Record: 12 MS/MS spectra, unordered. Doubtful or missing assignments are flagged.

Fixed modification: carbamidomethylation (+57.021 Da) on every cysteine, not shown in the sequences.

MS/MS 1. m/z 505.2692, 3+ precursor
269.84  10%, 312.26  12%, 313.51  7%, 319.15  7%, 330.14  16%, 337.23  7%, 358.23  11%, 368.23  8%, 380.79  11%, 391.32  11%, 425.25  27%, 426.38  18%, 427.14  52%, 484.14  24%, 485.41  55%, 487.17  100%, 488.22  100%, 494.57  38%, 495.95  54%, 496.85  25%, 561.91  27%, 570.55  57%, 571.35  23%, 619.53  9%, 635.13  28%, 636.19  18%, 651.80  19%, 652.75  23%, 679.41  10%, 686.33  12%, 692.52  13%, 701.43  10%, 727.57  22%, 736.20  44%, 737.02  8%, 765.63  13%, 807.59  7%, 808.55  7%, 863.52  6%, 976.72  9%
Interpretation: [Acetyl]-QGYNMLNLLIHR
Estimated confidence: 0.75
Assignments: y4(2+) 269.84 | y2 312.26 | y8(3+) 337.23 | b3 391.32 | y3 425.25 | b4-18 487.17 | y6 765.63 | b7 863.52 | b8 976.72

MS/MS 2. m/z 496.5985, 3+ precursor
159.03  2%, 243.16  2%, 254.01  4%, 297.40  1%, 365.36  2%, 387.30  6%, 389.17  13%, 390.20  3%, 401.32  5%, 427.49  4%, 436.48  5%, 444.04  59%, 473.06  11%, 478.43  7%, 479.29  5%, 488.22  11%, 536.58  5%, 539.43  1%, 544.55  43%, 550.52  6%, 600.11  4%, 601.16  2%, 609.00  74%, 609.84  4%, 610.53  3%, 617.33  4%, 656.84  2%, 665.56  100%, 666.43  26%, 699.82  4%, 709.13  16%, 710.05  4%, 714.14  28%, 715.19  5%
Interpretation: ASLENSLREVE[Methyl]AR
Estimated confidence: 0.85
Assignments: b2 159.03 | y6(2+) 387.30 | y3 389.17 | y3 isotope 390.20 | b4 401.32 | y7(2+) or y11(3+) 444.04 | y12(3+) 473.06 | y4 488.22 | y9(2+) 544.55 | y10(2+) 609.00 | y5 617.33 | y11(2+) 665.56 | y12-18(2+) 699.82 | y12(2+) 709.13

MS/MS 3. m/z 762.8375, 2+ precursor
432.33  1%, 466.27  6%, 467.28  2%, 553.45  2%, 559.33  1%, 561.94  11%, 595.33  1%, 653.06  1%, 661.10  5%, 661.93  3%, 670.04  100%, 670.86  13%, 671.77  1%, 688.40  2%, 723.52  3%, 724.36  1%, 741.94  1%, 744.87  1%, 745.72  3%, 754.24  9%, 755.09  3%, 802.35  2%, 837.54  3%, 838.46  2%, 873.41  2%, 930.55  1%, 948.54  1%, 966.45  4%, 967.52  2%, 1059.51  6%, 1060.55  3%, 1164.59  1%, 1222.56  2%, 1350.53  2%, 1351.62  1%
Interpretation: ADSERQ[Deamidated]NQEYQR
Estimated confidence: 0.75
Other candidates: ADSERQN[Deamidated]QEYQR - 0.20; ADSERQNQ[Deamidated]EYQR - 0.05
Assignments (best match): y3 466.27 | y3 isotope 467.28 | b5 559.33 | y8(2+) 561.94 | y4 595.33 | y10-18(2+) 661.10 | y10(2+) 670.04 | b6 688.40 | y5 723.52 | y5 isotope 724.36 | b7 802.35 | y6 837.54 | y6 isotope 838.46 | y7 966.45 | y7 isotope 967.52 | b9 1059.51 | b9 isotope 1060.55 | b10 1222.56 | b11 1350.53 | b11 isotope 1351.62

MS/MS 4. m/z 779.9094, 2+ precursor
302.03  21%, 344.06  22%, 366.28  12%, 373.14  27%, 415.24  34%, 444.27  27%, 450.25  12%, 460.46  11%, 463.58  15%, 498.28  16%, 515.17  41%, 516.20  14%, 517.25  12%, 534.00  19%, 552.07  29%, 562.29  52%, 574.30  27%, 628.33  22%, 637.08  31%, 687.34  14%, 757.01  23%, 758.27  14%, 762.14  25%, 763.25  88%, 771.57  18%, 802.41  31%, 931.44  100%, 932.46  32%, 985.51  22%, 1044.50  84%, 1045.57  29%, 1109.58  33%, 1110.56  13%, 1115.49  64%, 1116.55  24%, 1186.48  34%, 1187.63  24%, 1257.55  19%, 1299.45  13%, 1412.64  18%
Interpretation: [Delta:H(2)C(2)]-QFAAALEDLNEAIK
Estimated confidence: 0.90
Assignments: b2 302.03 | b3 373.14 | b4 444.27 | y4 460.46 | b5-17 498.28 | b5 515.17 | b5 isotope 516.20 | y5 574.30 | b6 628.33 | y6 687.34 | y7 802.41 | y8 931.44 | y8 isotope 932.46 | b9 985.51 | y9 1044.50 | y9 isotope 1045.57 | y10 1115.49 | y10 isotope 1116.55 | y11 1186.48 | y11 isotope 1187.63 | y12 1257.55 | b12 1299.45 | b13 1412.64

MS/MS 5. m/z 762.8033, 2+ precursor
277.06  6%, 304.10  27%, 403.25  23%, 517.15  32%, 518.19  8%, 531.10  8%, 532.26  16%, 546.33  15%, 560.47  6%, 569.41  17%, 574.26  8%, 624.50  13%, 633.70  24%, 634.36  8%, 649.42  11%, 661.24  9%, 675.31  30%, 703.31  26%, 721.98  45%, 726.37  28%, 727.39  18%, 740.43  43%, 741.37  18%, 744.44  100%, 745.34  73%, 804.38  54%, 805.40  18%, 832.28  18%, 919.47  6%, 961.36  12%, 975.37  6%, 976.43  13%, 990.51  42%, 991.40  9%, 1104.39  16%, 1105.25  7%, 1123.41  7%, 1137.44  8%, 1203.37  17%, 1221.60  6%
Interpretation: EEEM[Oxidation]GEEE[Methyl]EVER
Estimated confidence: 0.55
Other candidates: EEEM[Oxidation]GEEEE[Methyl]VER - 0.25; EEEM[Oxidation]GEE[Methyl]EEVER - 0.05
Assignments (best match): y2 304.10 | y3 403.25 | b4-18 517.15 | b4-18 isotope 518.19 | y4 532.26 | y9-18(2+) 560.47 | y9(2+) 569.41 | b5-18 574.26 | y10(2+) 633.70 | y5 675.31 | b6-18 703.31 | y6 804.38 | y6 isotope 805.40 | b7-18 832.28 | b8-18 975.37 | y8 990.51 | y8 isotope 991.40 | b9-18 1104.39 | b9-18 isotope 1105.25 | y9 1137.44 | b10-18 1203.37 | b10 1221.60

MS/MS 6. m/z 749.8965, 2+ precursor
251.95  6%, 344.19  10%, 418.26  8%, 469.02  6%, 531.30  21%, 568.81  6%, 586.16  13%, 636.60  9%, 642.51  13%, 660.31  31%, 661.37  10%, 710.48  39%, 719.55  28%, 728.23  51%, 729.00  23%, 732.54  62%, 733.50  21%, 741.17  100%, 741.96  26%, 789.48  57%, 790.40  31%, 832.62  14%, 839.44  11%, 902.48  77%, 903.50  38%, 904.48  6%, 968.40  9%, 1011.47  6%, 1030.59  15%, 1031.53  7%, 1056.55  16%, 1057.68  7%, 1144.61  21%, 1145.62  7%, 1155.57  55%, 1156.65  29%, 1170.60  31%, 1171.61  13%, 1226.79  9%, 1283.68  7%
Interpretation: no reliable match

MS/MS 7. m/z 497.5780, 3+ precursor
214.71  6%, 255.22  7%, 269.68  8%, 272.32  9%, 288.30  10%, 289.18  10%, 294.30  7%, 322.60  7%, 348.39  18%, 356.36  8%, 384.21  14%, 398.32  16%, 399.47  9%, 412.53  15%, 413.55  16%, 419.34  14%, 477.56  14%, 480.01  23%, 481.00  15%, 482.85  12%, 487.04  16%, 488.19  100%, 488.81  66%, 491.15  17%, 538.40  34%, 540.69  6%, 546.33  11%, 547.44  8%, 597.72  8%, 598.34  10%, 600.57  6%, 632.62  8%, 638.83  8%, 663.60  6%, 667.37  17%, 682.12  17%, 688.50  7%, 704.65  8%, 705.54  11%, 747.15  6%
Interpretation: FLHPEVTETM[Oxidation]E[Methyl]K
Estimated confidence: 0.30
Assignments: y4(2+) 269.68 | y2-18 272.32 | b3 398.32 | y3-18 419.34 | b8(2+) 477.56 | y4 538.40 | y5 667.37

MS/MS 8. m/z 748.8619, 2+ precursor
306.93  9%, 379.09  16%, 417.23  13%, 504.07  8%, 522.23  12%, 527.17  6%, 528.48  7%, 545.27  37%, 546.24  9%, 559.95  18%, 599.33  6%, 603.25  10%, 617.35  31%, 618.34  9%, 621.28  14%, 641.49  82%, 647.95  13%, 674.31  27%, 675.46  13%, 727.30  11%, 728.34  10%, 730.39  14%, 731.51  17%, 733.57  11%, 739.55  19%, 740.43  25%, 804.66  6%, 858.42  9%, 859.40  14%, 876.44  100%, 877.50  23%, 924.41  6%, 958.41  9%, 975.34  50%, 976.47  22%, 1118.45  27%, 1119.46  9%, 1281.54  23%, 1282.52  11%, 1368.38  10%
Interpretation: SQYE[Methyl]VMAEQNRK
Estimated confidence: 0.90
Assignments: b3 379.09 | y3 417.23 | b4-18 504.07 | b4 522.23 | y4-18 527.17 | y4 545.27 | y4 isotope 546.24 | y9(2+) 559.95 | b5-18 603.25 | b5 621.28 | y10(2+) 641.49 | y5 674.31 | y5 isotope 675.46 | y6-18 727.30 | y7-18 858.42 | y7-17 859.40 | y7 876.44 | y7 isotope 877.50 | a8 924.41 | y8-17 958.41 | y8 975.34 | y8 isotope 976.47 | y9 1118.45 | y9 isotope 1119.46 | y10 1281.54 | y10 isotope 1282.52

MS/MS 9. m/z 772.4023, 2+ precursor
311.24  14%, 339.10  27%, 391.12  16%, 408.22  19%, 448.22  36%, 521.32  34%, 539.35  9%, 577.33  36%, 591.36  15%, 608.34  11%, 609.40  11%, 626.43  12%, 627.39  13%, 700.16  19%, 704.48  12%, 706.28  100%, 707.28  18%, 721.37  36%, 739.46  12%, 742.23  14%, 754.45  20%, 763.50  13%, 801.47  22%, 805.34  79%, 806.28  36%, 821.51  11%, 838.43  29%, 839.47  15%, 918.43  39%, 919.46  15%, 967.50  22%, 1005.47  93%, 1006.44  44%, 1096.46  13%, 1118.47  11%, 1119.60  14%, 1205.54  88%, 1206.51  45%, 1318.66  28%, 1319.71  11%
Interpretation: [Delta:H(2)C(2)]-QAISLSLVEEGSER
Estimated confidence: 0.90
Assignments: a3 311.24 | b3 339.10 | y3 391.12 | b4-18 408.22 | y4 448.22 | b5-18 521.32 | b5 539.35 | y5 577.33 | b6-18 608.34 | b6 626.43 | y6 706.28 | y6 isotope 707.28 | b7-18 721.37 | b7 739.46 | precursor-18(2+) 763.50 | y7 805.34 | y7 isotope 806.28 | b8-17 821.51 | b8 838.43 | b8 isotope 839.47 | y8 918.43 | y8 isotope 919.46 | b9 967.50 | y9 1005.47 | y9 isotope 1006.44 | b10 1096.46 | y10 1118.47 | y11 1205.54 | y11 isotope 1206.51 | y12 1318.66 | y12 isotope 1319.71

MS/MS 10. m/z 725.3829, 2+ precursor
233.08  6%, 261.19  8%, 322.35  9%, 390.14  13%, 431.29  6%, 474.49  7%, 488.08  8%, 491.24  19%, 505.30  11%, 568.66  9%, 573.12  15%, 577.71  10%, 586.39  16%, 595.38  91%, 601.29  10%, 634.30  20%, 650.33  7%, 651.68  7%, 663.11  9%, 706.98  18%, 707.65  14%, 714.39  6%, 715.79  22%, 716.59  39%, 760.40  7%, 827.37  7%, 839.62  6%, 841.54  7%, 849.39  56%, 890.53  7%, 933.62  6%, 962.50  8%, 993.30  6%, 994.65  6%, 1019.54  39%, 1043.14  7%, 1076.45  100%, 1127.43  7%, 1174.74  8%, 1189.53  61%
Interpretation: LFIGGLNTE[Methyl]TNEK
Estimated confidence: 0.85
Assignments: a2 233.08 | b2 261.19 | y3 390.14 | b4 431.29 | b5 488.08 | y4 491.24 | y11-18(2+) 586.39 | y11(2+) 595.38 | b6 601.29 | y5 634.30 | precursor-18(2+) 716.59 | y7 849.39 | y8 962.50 | y9 1019.54 | y10 1076.45 | b11 1174.74 | y11 1189.53

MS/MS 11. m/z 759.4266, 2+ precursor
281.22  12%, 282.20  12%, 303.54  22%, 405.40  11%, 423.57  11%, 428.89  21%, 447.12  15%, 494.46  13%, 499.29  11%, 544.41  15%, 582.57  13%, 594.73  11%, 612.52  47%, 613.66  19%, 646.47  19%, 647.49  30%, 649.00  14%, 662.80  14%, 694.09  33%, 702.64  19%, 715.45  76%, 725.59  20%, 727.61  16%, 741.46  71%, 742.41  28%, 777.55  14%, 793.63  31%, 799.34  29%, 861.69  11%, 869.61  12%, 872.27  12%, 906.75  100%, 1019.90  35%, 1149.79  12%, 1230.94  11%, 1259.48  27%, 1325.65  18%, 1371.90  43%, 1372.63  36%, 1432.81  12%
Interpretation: [Delta:H(2)C(2)]-ETIEILFSEGLIK
Estimated confidence: 0.40
Assignments: b4 499.29 | b5 612.52 | b5 isotope 613.66 | y6 646.47 | b6 725.59 | y7 793.63 | y8 906.75 | y9 1019.90 | b12 1371.90

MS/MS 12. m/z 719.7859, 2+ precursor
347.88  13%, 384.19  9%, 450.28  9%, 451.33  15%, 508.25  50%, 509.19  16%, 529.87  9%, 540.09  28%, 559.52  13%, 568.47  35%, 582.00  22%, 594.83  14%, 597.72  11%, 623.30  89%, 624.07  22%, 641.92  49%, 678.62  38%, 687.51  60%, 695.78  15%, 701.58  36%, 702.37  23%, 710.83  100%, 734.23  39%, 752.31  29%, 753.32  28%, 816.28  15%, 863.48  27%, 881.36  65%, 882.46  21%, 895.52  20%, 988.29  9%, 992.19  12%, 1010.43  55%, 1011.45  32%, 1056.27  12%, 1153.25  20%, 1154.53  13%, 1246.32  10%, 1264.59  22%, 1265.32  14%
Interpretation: GVEE[Methyl]EEEDGEM[Oxidation]R
Estimated confidence: 0.70
Other candidates: GVE[Methyl]EEEEDGEM[Oxidation]R - 0.15
Assignments (best match): y3 451.33 | y4 508.25 | y4 isotope 509.19 | y5 623.30 | y10(2+) 641.92 | precursor-18(2+) 710.83 | y6 752.31 | b7 816.28 | y7 881.36 | y7 isotope 882.46 | b9 988.29 | y8 1010.43 | y8 isotope 1011.45 | b11 or y10-18 1264.59

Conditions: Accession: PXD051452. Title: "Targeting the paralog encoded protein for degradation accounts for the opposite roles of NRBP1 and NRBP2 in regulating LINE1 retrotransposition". The sample derives from Homo sapiens. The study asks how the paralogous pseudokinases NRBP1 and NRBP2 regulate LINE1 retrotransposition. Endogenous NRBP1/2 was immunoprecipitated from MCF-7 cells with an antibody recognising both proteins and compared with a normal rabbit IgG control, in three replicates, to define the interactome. enzyme=trypsin. Fragment m/z values are accurate only to about 0.5.